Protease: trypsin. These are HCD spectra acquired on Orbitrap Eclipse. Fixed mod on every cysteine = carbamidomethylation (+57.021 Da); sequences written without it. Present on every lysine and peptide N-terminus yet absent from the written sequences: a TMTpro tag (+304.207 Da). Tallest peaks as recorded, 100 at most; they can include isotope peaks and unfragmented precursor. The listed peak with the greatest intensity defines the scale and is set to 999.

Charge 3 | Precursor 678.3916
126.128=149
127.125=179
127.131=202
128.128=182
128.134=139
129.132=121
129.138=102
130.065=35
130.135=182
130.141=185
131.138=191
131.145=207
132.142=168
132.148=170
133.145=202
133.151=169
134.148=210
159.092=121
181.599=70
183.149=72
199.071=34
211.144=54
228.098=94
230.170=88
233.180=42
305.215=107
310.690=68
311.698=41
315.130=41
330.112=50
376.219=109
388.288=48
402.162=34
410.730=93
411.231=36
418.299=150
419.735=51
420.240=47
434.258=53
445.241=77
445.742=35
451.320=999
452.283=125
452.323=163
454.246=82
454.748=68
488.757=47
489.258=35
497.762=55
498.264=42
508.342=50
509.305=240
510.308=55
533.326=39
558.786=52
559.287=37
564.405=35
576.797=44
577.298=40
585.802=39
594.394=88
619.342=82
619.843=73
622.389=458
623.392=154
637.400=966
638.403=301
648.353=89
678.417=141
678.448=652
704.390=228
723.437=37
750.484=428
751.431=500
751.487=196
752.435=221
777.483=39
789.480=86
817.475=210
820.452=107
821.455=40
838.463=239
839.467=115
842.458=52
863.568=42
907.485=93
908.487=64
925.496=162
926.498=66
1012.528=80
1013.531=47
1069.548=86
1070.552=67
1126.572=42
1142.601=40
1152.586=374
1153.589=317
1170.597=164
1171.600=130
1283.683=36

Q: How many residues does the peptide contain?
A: Its length is 13 residues.

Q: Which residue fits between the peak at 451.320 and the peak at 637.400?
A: Gap 186.080: tryptophan (W), residue mass 186.079.

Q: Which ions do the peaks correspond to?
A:
y1 +K 451.320
y2 +W 637.400
y3 +L 750.484
y4 +I 863.568
b1 +F 452.283
b2 +G 509.305
b3 +I 622.389
b4 +E 751.431
b5 +S 838.463
b6 +S 925.496
b7 +S 1012.528
b8 +G 1069.548
b9 +T 1170.597
b10 +I 1283.683
y2-NH3²⁺ 310.690
b5-H2O 820.452
b6-H2O 907.485
b9-H2O 1152.586
a3 594.394
a4 723.437
a9 1142.601
immonium W 159.092
whole tag 305.215
tag reporter 126.128
tag reporter 127.125
tag reporter 127.131
tag reporter 128.128
tag reporter 128.134
tag reporter 129.132
tag reporter 129.138
tag reporter 130.135
tag reporter 130.141
tag reporter 131.138
tag reporter 131.145
tag reporter 132.142
tag reporter 132.148
tag reporter 133.145
tag reporter 133.151
tag reporter 134.148
y1 13C 452.323
b2 13C 510.308
b3 13C 623.392
y2 13C 638.403
y3 13C 751.487
b4 13C 752.435
b5-H2O 13C 821.455
b5 13C 839.467
b6-H2O 13C 908.487
b6 13C 926.498
b7 13C 1013.531
b8 13C 1070.552
b9-H2O 13C 1153.589
b9 13C 1171.600

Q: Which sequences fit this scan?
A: FGIESSSGTILWK
Estimated probability: 0.99